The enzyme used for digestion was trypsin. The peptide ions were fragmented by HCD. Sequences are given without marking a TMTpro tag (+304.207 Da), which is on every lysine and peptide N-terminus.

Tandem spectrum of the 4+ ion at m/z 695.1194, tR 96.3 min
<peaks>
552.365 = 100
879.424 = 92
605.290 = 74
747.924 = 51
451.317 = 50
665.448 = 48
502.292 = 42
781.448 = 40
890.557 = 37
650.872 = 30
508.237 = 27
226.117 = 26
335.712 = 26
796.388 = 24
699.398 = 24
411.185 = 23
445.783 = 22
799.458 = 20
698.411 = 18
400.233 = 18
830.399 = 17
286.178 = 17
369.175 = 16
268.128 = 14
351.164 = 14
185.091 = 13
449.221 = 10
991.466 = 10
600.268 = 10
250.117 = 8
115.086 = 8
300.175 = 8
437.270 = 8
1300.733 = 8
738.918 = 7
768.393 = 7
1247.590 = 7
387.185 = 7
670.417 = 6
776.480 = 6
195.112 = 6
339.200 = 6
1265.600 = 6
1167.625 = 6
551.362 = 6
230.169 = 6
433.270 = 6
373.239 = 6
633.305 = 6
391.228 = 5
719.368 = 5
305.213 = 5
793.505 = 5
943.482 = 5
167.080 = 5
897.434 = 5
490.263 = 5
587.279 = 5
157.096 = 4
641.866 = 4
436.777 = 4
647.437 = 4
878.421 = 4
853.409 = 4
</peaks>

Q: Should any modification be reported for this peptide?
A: Modified: yes (phosphorylation on S3).

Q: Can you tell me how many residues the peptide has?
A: Its length is 21 residues.

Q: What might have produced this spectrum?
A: GAS(ph)PVTPSTTPPPPTDPQLTK, confident, 99%

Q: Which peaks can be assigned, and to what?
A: {"552.365": "y2", "879.424": "b6-H2O", "605.290": "internal PPPPTD", "747.924": "y11^2", "451.317": "y1", "665.448": "y3", "502.292": "b3-H3PO4", "890.557": "y5", "650.872": "y9^2", "508.237": "internal PPPTD", "226.117": "internal PQ", "796.388": "b5", "699.398": "y10^2", "411.185": "internal PPTD", "445.783": "y5^2", "799.458": "b6-H3PO4", "698.411": "b5-H3PO4", "185.091": "internal PS", "600.268": "b3", "437.270": "y5-NH3^2", "1300.733": "y9", "738.918": "y11-H2O^2", "768.393": "a5", "387.185": "internal TPST", "776.480": "y4-NH3", "195.112": "internal PP", "339.200": "internal PQL", "1265.600": "b10-H2O", "433.270": "b2", "305.213": "tag ion", "793.505": "y4", "167.080": "internal PS-H2O", "897.434": "b6", "490.263": "internal PPPPT", "157.096": "internal PS-CO", "641.866": "y9-H2O^2", "436.777": "y5-H2O^2", "647.437": "y3-H2O"}

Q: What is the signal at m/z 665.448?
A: m/z 665.448 is labelled y3, which refers to the last 3 residues (LTK), charge 1+.